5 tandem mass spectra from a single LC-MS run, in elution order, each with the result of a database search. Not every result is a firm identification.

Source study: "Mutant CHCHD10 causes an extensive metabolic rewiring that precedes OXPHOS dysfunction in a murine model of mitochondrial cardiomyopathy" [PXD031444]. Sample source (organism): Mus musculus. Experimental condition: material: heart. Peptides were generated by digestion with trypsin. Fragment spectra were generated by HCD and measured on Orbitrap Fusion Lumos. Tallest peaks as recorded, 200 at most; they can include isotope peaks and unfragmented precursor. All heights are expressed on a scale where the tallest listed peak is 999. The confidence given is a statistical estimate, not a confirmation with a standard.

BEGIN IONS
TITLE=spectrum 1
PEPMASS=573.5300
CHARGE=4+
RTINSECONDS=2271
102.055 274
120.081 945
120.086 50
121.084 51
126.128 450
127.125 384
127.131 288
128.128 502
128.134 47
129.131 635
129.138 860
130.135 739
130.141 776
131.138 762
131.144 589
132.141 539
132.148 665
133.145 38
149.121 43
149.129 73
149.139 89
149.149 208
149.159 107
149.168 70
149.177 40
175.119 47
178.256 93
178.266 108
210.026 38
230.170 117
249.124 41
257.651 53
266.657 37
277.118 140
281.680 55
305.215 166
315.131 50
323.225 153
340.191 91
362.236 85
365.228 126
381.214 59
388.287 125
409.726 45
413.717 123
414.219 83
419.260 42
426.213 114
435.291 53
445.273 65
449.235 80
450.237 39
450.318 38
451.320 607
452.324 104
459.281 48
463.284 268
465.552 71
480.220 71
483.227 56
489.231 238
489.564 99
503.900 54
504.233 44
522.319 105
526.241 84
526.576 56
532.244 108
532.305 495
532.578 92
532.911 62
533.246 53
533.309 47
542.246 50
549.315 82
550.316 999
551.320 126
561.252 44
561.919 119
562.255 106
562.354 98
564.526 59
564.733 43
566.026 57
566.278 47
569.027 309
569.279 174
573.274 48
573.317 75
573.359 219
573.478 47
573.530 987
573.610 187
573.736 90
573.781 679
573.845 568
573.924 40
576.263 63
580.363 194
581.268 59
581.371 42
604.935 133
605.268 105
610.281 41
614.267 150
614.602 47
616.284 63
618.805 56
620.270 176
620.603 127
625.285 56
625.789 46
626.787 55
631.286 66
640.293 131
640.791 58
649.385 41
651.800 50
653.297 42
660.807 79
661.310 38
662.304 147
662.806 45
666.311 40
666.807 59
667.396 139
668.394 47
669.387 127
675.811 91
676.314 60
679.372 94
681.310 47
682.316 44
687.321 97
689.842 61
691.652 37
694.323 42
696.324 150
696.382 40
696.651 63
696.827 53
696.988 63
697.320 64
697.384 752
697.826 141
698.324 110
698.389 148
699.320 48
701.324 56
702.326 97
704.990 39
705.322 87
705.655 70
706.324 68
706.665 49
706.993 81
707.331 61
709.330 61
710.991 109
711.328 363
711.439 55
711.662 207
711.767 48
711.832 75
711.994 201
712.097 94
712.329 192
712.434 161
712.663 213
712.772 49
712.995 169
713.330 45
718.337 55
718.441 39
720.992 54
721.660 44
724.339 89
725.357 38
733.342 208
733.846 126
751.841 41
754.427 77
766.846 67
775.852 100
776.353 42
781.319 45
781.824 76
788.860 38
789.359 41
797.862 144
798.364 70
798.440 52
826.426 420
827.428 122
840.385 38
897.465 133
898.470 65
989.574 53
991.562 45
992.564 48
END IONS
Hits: unassigned

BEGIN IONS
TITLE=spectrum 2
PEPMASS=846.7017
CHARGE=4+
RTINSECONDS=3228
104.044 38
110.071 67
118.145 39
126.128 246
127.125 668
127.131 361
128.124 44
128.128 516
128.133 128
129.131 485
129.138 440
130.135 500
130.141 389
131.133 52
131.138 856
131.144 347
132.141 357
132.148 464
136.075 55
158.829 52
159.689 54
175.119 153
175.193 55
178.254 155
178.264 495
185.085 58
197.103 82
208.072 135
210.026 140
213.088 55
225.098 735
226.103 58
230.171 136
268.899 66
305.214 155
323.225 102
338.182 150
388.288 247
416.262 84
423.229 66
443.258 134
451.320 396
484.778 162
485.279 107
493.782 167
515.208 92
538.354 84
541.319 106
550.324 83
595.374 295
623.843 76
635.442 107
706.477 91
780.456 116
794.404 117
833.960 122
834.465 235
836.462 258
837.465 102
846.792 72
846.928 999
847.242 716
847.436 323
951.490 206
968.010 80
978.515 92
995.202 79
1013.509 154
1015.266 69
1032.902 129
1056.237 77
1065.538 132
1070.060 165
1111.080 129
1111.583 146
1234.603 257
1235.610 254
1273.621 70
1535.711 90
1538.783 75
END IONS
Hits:
#1 SHIDK[+304.2071]TLM[+15.9949]LNEDK[+304.2071]PADDYSAVLQR 0.99
Fragment matches:
H immonium: 110.071
reporter: 126.128
reporter: 127.125
reporter: 127.131
reporter: 128.124
reporter: 128.128
reporter: 128.133
reporter: 129.131
reporter: 129.138
reporter: 130.135
reporter: 130.141
reporter: 131.133
reporter: 131.138
reporter: 131.144
reporter: 132.141
reporter: 132.148
Y immonium: 136.075
y1: 175.119
a2: 197.103
b2: 225.098
b2 M+1: 226.103
whole tag: 305.214
b3: 338.182
y3: 416.262
b5++: 443.258
b6-H2O++: 484.778
b6-H2O++ M+1: 485.279
b6++: 493.782
b7-H2O++: 541.319
b7++: 550.324
b8++: 623.843
y12++: 833.960
y12++ M+1: 834.465
y7: 836.462
y7 M+1: 837.465
y8: 951.490
y11: 1234.603
y11 M+1: 1235.610

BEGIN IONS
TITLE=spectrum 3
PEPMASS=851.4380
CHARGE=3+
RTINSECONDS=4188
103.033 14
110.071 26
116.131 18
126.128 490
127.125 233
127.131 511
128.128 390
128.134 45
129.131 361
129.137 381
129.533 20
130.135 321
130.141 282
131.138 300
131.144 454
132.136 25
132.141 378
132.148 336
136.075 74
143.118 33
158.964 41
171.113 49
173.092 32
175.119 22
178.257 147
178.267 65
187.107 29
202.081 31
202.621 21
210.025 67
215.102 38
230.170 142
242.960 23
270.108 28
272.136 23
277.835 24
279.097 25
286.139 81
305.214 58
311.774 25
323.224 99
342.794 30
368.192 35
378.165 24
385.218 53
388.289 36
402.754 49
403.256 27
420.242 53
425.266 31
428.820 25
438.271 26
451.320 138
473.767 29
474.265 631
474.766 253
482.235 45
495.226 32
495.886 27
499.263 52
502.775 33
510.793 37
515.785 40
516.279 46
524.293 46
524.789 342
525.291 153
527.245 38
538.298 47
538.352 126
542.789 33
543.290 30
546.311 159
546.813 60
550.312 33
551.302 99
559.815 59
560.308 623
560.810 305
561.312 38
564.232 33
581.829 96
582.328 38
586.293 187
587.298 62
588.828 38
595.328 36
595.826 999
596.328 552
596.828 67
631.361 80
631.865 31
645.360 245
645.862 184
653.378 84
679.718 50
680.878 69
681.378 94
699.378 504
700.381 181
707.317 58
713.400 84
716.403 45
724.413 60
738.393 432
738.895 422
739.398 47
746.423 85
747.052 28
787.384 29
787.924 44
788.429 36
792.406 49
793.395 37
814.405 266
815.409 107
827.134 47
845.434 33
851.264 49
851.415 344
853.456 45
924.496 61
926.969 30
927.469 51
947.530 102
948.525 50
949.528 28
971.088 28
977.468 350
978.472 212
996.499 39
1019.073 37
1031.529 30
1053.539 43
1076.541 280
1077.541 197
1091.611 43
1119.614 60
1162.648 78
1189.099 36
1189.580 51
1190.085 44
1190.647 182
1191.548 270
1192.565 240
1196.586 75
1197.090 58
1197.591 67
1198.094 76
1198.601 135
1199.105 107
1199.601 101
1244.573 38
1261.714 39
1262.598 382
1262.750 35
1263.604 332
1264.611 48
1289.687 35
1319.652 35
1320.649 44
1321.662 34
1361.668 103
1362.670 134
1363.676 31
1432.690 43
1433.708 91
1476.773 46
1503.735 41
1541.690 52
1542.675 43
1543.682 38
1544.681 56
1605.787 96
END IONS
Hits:
#1 [+304.2071]-RGTGGVDTAAVADVYDISN[-17.0265]IDR 0.30
#2 anything else 0.70
Fragment matches:
reporter: 126.128
reporter: 127.125
reporter: 127.131
reporter: 128.128
reporter: 128.134
reporter: 129.131
reporter: 129.137
reporter: 130.135
reporter: 130.141
reporter: 131.138
reporter: 131.144
reporter: 132.136
reporter: 132.141
reporter: 132.148
Y immonium: 136.075
int(AV-CO): 143.118
int(AV): 171.113
int(TA): 173.092
y1: 175.119
int(VD-CO): 187.107
int(VD): 215.102
y2-H2O: 272.136
int(YD): 279.097
int(VAD): 286.139
whole tag: 305.214
int(DVY): 378.165
y3-H2O: 385.218
b7++: 474.265
b7++ M+1: 474.766
y4-H2O: 482.235
b8-H2O++: 515.785
b8-NH3++: 516.279
b8++: 524.789
b8++ M+1: 525.291
b9-H2O++: 551.302
b9++: 560.308
b9++ M+1: 560.810
b9++ M+2: 561.312
b10++: 595.826
b10++ M+1: 596.328
b10++ M+2: 596.828
b11++: 645.360
b11++ M+1: 645.862
b12++: 680.878
b12++ M+1: 681.378
b5-NH3: 716.403
b13++: 738.393
b13++ M+1: 738.895
b13++ M+2: 739.398
b14++: 787.924
b14++ M+1: 788.429
precursor-H2O+++: 845.434
b16++: 926.969
b16++ M+1: 927.469
b7: 947.530
b7 M+1: 948.525
b7 M+2: 949.528
a9: 1091.611
b9: 1119.614
a10: 1162.648
b10: 1190.647
y15: 1605.787

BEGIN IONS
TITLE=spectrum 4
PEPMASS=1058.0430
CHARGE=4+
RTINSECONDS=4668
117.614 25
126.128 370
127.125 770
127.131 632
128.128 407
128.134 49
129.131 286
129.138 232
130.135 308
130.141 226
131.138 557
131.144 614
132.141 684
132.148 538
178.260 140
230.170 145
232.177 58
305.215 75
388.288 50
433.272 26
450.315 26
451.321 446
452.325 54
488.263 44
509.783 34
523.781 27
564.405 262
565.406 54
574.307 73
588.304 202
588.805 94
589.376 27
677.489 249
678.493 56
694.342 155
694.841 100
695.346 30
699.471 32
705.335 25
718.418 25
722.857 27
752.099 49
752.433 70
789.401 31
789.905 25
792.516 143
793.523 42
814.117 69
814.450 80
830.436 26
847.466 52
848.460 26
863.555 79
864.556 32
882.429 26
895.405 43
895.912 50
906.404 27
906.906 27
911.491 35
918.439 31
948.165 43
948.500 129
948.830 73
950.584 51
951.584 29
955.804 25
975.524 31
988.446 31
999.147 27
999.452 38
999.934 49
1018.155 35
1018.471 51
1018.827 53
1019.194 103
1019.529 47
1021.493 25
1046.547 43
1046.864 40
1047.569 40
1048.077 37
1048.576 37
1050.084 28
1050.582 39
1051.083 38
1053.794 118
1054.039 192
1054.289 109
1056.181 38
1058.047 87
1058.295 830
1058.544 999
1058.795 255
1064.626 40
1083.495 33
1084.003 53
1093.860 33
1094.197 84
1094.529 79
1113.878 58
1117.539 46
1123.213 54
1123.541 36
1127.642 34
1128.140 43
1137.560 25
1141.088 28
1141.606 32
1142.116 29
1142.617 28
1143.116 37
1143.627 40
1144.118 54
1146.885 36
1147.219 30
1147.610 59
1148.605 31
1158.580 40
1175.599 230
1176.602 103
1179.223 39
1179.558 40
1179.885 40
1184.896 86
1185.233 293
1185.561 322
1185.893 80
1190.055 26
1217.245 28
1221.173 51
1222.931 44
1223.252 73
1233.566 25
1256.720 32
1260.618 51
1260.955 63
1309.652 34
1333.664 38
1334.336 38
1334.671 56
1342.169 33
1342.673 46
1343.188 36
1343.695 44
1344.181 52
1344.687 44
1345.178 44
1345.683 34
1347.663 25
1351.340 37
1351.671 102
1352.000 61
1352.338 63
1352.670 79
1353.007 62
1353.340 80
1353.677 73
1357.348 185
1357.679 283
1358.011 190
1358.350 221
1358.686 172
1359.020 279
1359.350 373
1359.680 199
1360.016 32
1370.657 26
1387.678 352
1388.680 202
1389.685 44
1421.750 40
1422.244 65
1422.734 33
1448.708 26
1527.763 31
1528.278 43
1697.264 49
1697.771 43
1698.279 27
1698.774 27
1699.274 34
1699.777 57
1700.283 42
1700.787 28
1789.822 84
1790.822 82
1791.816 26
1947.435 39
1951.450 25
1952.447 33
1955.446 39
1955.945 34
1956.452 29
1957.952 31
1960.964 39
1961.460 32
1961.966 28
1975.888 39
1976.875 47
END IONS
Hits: unidentified

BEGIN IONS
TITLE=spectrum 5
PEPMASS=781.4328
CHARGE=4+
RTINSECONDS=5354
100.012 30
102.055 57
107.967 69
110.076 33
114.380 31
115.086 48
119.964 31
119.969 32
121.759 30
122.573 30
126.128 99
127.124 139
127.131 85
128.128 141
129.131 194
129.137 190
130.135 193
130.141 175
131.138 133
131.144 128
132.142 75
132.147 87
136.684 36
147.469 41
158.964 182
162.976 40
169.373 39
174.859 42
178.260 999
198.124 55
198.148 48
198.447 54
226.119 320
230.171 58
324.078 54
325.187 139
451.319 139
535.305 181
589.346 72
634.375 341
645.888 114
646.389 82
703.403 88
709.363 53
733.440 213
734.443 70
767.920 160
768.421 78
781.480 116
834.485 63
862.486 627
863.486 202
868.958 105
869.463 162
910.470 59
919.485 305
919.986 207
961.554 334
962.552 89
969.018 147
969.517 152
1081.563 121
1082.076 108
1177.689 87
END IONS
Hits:
#1 [+304.2071]-ETVVEVPQVTW[+15.9949]EDIGGLEDVK[+304.2071]R 0.90
Fragment matches:
E immonium: 102.055
reporter: 126.128
reporter: 127.124
reporter: 127.131
reporter: 128.128
reporter: 129.131
reporter: 129.137
reporter: 130.135
reporter: 130.141
reporter: 131.138
reporter: 131.144
reporter: 132.142
reporter: 132.147
int(PQ-CO): 198.124
int(PQ): 226.119
int(VPQ): 325.187
b2: 535.305
y8++: 589.346
b3: 634.375
y9++: 645.888
y9++ M+1: 646.389
y10++: 703.403
b4: 733.440
b4 M+1: 734.443
y11++: 767.920
y11++ M+1: 768.421
a5: 834.485
b5: 862.486
b5 M+1: 863.486
y12++: 868.958
y12++ M+1: 869.463
y13-H2O++: 910.470
y13++: 919.485
y13++ M+1: 919.986
b6: 961.554
b6 M+1: 962.552
y14++: 969.018
y14++ M+1: 969.517
y16++: 1081.563
y8: 1177.689